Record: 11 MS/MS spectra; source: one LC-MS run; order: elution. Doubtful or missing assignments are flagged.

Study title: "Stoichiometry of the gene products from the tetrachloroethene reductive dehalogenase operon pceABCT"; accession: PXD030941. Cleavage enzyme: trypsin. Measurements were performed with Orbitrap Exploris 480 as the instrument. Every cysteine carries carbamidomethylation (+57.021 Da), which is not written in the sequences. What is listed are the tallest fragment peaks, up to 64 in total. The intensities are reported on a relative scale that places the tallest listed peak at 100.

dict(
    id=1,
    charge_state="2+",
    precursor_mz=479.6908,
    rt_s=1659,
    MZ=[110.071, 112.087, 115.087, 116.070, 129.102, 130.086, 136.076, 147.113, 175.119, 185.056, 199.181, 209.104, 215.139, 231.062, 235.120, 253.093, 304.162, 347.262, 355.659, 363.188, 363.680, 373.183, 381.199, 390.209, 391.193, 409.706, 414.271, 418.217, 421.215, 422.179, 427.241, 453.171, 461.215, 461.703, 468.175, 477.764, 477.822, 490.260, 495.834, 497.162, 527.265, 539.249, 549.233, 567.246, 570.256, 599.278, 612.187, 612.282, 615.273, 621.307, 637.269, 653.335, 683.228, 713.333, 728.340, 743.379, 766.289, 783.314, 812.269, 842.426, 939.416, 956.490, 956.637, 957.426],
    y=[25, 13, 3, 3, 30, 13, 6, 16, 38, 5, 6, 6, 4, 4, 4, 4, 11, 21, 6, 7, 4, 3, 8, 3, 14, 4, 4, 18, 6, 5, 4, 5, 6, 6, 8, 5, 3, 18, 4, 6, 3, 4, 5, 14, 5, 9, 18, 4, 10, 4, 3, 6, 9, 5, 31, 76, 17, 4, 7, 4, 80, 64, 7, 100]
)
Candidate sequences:
- DDEHDAEK [good, 90%]
Annotation: immonium H = 110.071, y1-18 = 129.102, y1-17 = 130.086, y1 = 147.113, b2 = 231.062, y6-18(2+) = 355.659, y7(2+) = 422.179, b4 = 497.162, y5 = 599.278, b5 = 612.187, b6 = 683.228, b7 = 812.269

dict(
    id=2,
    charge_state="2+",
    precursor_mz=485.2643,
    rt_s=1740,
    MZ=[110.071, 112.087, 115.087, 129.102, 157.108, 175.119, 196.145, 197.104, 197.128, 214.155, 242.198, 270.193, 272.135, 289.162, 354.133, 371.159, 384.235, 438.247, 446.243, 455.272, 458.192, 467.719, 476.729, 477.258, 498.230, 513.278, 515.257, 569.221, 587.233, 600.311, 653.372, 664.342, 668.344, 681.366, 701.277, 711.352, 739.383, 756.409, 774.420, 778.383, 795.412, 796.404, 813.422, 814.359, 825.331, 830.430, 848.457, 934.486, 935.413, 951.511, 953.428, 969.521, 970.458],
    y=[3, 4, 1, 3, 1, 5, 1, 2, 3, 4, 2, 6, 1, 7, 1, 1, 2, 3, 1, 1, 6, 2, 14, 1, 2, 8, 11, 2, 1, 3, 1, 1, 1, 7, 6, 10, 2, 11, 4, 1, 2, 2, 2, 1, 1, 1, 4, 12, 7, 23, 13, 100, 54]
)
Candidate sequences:
- QIGRPENR [fair, 65%]
- something else [speculative, 35%]
Annotation: immonium R-17 = 112.087, y1-18 = 157.108, y1 = 175.119, a2 = 214.155, y2-17 = 272.135, y2 = 289.162, b4-17 = 438.247, b4 = 455.272, y4-17 = 498.230, y4 = 515.257, a6 = 653.372, b6-17 = 664.342, b6 = 681.366, y6-17 = 711.352, b7-17 = 778.383, b7 = 795.412, p = 969.521

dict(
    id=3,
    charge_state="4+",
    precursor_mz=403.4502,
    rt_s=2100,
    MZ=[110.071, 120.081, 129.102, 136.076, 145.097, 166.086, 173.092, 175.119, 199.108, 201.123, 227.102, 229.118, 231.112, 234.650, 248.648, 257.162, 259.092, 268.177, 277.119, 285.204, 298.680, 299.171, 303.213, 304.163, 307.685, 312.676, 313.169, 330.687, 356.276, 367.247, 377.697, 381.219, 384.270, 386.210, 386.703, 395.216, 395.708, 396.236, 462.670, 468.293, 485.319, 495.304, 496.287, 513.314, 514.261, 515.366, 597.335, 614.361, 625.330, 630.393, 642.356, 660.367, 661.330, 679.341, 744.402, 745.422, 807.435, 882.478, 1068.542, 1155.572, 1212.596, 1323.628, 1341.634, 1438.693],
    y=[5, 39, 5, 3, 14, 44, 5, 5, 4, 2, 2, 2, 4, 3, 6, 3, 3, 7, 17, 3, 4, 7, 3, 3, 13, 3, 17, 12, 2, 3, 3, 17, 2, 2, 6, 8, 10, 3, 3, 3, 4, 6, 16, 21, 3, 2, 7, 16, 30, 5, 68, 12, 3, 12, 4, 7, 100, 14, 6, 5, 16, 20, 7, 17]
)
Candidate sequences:
- TAPEGSGEHDDLVKR [firm, 99%]
Annotation: immonium H = 110.071, a2 = 145.097, b2 = 173.092, y1 = 175.119, y2-18 = 285.204, y2 = 303.213, y3-18 = 384.270, y4 = 515.366, y5 = 630.393, y6 = 745.422, y7 = 882.478, y9 = 1068.542, y10 = 1155.572, y11 = 1212.596, y12-18 = 1323.628, y12 = 1341.634, y13 = 1438.693

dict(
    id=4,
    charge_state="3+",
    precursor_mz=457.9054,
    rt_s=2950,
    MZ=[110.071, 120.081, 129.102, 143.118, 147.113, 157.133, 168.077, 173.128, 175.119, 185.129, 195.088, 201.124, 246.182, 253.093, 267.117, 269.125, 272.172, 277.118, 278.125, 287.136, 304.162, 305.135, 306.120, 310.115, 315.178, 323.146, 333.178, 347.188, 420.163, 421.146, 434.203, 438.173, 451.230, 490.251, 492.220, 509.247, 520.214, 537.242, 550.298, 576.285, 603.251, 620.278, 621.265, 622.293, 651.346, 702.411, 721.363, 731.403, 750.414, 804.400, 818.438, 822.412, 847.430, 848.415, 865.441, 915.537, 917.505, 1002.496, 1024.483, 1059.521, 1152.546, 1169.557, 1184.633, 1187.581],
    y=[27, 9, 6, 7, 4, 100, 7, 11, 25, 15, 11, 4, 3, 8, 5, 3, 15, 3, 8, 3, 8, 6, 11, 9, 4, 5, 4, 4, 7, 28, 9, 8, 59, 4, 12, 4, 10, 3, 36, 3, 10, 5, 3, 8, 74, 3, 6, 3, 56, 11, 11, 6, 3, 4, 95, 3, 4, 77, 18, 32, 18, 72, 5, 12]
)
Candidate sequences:
- AIQGHDVTVFER [firm, 99%]
Annotation: immonium H = 110.071, immonium F = 120.081, a2 = 157.133, internal-VT-28 = 173.128, y1 = 175.119, b2 = 185.129, internal-GH = 195.088, internal-VT = 201.124, internal-HD = 253.093, internal-FE = 277.118, y2-17 = 287.136, y2 = 304.162, internal-GHD = 310.115, internal-QGH = 323.146, y3-17 = 434.203, internal-QGHD = 438.173, y3 = 451.230, y4 = 550.298, b6 = 622.293, y5 = 651.346, b7 = 721.363, y6 = 750.414, b8-18 = 804.400, b8 = 822.412, y7-18 = 847.430, y7-17 = 848.415, y7 = 865.441, y8 = 1002.496, y9 = 1059.521, y10 = 1187.581

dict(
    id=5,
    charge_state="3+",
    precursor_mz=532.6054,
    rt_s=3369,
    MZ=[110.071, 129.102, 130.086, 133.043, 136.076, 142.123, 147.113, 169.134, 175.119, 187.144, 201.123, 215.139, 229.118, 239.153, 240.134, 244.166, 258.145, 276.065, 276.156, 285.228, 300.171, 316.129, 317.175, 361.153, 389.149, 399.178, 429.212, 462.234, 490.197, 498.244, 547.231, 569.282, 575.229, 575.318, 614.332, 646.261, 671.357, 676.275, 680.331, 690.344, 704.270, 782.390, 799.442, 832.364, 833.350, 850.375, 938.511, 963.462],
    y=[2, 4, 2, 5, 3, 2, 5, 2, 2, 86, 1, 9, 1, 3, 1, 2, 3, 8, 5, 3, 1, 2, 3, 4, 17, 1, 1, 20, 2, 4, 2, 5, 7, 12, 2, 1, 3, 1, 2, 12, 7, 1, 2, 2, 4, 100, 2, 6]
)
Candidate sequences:
- HFNVALDQGPCLPK [good, 90%]
Annotation: immonium H = 110.071, y1-18 = 129.102, y1-17 = 130.086, immonium C(cam) = 133.043, y1 = 147.113, y2 = 244.166, b3 = 399.178, b4 = 498.244, b5 = 569.282, y5 = 614.332, y6 = 671.357, y7-17 = 782.390

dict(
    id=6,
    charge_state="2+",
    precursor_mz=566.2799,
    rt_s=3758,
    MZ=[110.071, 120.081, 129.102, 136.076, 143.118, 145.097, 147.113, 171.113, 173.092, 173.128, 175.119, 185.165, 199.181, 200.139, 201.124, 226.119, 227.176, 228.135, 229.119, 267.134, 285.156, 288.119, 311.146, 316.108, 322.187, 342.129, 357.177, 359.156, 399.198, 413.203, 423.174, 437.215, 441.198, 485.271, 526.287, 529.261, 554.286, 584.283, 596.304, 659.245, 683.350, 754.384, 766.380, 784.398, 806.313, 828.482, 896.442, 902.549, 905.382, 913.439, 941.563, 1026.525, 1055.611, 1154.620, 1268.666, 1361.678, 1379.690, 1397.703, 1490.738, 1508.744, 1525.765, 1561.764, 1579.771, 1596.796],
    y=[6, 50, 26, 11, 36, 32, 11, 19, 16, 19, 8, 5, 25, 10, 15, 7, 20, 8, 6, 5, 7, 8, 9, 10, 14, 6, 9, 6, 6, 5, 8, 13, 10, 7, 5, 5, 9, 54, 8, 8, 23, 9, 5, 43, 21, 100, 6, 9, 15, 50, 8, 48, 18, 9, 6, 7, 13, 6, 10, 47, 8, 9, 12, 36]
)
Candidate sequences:
- LLVFEDVCH [fair, 70%]
- something else [speculative, 30%]
Annotation: immonium H = 110.071, immonium F = 120.081, a2 = 199.181, b2 = 227.176, y2 = 316.108, y5 = 659.245, y6 = 806.313, y7 = 905.382

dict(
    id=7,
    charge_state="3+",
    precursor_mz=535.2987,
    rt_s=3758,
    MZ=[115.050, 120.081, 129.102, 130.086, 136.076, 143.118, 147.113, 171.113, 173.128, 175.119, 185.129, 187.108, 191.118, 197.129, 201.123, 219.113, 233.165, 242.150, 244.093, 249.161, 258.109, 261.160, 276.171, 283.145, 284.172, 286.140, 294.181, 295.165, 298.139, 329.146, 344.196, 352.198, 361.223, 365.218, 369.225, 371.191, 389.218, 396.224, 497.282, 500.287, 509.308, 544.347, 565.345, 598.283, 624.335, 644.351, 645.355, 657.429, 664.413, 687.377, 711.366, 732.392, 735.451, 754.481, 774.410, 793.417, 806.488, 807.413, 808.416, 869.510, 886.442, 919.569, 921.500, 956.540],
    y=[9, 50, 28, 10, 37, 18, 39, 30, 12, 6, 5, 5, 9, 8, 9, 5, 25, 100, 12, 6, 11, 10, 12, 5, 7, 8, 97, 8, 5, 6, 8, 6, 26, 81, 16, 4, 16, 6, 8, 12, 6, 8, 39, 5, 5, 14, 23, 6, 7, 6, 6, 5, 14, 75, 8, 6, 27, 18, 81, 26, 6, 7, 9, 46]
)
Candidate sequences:
- GGELAADALAAVPLAHK [good, 90%]
Annotation: b2 = 115.050, y1-18 = 129.102, y1-17 = 130.086, y1 = 147.113, b3 = 244.093, y2 = 284.172, y15(3+) = 497.282, y5 = 565.345, y6 = 664.413, y7 = 735.451, y8 = 806.488, y9 = 919.569

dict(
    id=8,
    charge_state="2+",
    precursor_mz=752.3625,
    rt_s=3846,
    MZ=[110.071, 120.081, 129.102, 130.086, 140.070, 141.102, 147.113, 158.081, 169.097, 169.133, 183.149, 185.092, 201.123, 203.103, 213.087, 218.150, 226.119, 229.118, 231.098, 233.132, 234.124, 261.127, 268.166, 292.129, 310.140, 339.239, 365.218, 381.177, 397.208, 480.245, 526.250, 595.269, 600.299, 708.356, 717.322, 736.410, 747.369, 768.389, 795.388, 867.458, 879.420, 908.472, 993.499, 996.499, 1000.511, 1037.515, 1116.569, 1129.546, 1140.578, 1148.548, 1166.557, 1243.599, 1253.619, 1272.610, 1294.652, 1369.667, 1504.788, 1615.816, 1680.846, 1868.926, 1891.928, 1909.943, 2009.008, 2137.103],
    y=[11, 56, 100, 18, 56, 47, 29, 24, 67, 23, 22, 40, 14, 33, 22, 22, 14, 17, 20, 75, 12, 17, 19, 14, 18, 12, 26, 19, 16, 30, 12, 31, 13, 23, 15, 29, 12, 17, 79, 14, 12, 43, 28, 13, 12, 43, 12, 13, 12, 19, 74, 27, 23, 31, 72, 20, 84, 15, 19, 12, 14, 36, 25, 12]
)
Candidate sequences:
- M[+15.9949]INEGLLHTIDMT [fair, 75%]
- something else [speculative, 25%]
Annotation: immonium H = 110.071, a2 = 233.132, b2 = 261.127, y6 = 717.322, y9 = 1000.511, y10 = 1129.546, y11 = 1243.599, b11 = 1253.619

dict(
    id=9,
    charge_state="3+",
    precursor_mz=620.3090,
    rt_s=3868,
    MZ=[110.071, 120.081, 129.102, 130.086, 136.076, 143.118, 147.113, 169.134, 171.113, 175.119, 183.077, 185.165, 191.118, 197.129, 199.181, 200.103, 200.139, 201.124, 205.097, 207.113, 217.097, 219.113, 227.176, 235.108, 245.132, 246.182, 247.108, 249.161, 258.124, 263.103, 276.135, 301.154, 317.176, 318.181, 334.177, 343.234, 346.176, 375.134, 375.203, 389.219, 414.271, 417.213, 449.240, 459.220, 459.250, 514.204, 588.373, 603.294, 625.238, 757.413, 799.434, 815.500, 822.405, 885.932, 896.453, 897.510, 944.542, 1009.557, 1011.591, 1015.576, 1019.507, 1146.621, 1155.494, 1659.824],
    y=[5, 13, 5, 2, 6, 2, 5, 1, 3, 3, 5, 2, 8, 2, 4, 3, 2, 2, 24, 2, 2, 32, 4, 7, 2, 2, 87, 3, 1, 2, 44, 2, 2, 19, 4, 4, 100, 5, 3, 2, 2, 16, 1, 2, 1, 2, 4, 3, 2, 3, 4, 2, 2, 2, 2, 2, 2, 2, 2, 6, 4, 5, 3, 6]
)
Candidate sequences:
- AQDFNHMAENLTQLVK [good, 90%]
Annotation: immonium H = 110.071, immonium F = 120.081, y1-18 = 129.102, y1-17 = 130.086, y1 = 147.113, b2-17 = 183.077, b2 = 200.103, y2 = 246.182, b9-17(2+) = 514.204, y5 = 588.373, y7 = 815.500, y15-17(2+) = 885.932, y8 = 944.542, y9 = 1015.576, y10 = 1146.621, y14 = 1659.824

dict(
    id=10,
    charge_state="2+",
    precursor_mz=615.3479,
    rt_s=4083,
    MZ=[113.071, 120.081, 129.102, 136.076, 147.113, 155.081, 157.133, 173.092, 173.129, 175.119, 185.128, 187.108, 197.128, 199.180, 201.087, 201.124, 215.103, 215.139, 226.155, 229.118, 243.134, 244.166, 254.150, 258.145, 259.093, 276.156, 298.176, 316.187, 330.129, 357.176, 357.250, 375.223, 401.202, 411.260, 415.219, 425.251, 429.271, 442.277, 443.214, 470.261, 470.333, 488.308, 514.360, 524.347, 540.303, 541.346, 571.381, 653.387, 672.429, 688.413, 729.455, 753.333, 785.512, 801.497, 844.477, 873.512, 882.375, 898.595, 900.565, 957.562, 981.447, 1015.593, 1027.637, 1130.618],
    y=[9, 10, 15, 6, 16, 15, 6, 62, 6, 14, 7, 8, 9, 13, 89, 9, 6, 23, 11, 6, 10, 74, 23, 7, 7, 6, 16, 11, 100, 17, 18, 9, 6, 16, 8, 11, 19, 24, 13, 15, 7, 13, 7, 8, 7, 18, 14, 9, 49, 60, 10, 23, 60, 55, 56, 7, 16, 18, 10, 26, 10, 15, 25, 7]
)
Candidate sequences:
- VDDVLFVPGIR [firm, 99%]
Annotation: immonium F = 120.081, y1 = 175.119, a2 = 187.108, b2 = 215.103, internal-VPG = 254.150, b3 = 330.129, y4-17 = 425.251, y4 = 442.277, internal-DDVL = 443.214, y5 = 541.346, y6 = 688.413, y7 = 801.497, y8 = 900.565, y9 = 1015.593, y10 = 1130.618

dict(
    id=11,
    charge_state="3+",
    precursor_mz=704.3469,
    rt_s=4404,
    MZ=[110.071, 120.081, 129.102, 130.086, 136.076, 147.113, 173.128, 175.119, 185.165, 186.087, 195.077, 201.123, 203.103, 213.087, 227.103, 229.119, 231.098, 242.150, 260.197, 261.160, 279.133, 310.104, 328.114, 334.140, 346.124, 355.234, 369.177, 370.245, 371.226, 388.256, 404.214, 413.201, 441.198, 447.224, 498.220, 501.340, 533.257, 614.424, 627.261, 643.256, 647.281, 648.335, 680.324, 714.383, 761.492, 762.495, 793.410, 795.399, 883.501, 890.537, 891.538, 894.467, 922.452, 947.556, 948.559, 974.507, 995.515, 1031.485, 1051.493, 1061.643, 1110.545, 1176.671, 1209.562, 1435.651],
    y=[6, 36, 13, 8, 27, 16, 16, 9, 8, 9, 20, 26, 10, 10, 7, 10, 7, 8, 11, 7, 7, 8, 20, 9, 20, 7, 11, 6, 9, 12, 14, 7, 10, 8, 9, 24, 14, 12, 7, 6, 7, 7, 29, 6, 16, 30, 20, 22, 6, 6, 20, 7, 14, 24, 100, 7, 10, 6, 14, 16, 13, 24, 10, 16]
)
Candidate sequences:
- SLINTFPESAEELFEGAEK [firm, 99%]
Annotation: immonium F = 120.081, y1-18 = 129.102, y1-17 = 130.086, y1 = 147.113, a2 = 173.128, b2 = 201.123, internal-FEG = 334.140, y4 = 404.214, internal-LFEG = 447.224, y5 = 533.257, internal-PESAEE = 643.256, y6 = 680.324, y7 = 793.410, y8 = 922.452, y9 = 1051.493, y11 = 1209.562, y13 = 1435.651